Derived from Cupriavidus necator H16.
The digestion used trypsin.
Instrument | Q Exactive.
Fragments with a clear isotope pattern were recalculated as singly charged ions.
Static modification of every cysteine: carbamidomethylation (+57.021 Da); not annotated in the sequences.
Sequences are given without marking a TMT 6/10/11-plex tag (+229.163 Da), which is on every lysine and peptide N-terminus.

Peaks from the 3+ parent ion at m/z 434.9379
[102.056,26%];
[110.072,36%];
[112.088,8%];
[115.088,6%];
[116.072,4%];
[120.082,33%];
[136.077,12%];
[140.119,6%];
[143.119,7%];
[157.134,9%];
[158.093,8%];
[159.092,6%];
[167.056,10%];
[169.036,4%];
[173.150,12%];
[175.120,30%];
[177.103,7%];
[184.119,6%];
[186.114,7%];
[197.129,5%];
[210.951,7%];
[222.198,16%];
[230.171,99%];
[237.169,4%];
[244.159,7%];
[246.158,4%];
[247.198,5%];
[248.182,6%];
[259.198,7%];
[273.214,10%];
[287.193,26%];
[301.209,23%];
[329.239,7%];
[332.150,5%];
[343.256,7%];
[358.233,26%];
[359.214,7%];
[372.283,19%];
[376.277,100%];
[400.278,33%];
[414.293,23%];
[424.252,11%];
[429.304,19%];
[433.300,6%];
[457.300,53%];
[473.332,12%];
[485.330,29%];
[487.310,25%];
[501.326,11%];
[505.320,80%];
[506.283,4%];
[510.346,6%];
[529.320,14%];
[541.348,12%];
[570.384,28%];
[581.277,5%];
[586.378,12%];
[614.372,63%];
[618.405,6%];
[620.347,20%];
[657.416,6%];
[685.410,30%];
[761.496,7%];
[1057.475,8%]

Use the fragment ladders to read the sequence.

The precursor at m/z 434.9379, charge 3+, has a neutral mass of 1301.792 Da.

We read the y series from the C-terminus, starting from water plus a proton (19.018):
y1 376.277: +357.259 = K(+229.16)
y2 505.320: +129.043 = E
y3 618.405: +113.085 = L/I
From the end of the y ladder to the whole peptide (MH+): 684.39 = a stretch that the mass alone does not identify

b series, read from the N-terminus, starting from a proton (1.007):
b1 301.209: +300.202 = A with the terminal +229.16
b2 414.293: +113.084 = L/I
b3 485.330: +71.037 = A
b4 614.372: +129.042 = E
b5 685.410: +71.038 = A
Spacing between the final b ion and MH+ minus water: 599.38 = a stretch that the mass alone does not identify

Peptide: ALAEAIEK | calculated mass: 1301.796 Da. These steps cannot tell L from I.

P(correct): 0.99
What each peak is: 376.277 y1, 505.320 y2, 618.405 y3, 301.209 b1, 414.293 b2, 485.330 b3, 614.372 b4, 685.410 b5, 487.310 y2-H2O, 244.159 y2-H2O²⁺, 273.214 a1, 586.378 a4, 657.416 a5, 102.056 E immonium, 230.171 tag ion